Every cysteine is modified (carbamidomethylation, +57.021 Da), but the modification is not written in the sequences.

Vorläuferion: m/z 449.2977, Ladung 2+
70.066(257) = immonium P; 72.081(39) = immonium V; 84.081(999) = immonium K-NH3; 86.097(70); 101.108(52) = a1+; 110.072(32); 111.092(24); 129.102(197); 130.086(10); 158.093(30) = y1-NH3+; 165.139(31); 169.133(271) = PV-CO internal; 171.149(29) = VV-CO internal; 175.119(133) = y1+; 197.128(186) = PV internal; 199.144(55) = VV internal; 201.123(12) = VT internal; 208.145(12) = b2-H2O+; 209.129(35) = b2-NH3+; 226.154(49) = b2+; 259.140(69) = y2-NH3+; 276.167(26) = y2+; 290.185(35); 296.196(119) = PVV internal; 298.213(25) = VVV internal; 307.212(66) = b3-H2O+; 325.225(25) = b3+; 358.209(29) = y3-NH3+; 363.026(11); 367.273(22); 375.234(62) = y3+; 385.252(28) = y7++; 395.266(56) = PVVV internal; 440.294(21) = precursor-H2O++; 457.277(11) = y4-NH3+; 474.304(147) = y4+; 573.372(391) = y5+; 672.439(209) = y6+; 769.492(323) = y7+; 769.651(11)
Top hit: KPVVVVTR [confident]
PTMs: none
Monoisotopic mass: 896.5807 Da
Precursor mass error: +0.1 ppm
Bonds covered: 7 of 7
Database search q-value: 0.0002
Measured neutral mass: 896.581 Da
Order not shown by the fragments: none

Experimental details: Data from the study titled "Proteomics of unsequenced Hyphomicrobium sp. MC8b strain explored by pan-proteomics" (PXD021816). The sample analysed here came from Hyphomicrobium sp. MC8b. Cell pellets lysed in LDS buffer with bead beating; short SDS-PAGE, single gel band in-gel trypsin digestion; nanoLC C18 90-min gradient on Q Exactive HF, Top20 data-dependent HCD, label-free quantification. Experimental condition: strain: MC8b; material: cells; medium: mineral minimal medium; time: exponential phase; genome: PRJEB40967. Proteins were cut into peptides with trypsin. The instrument was Q Exactive HF.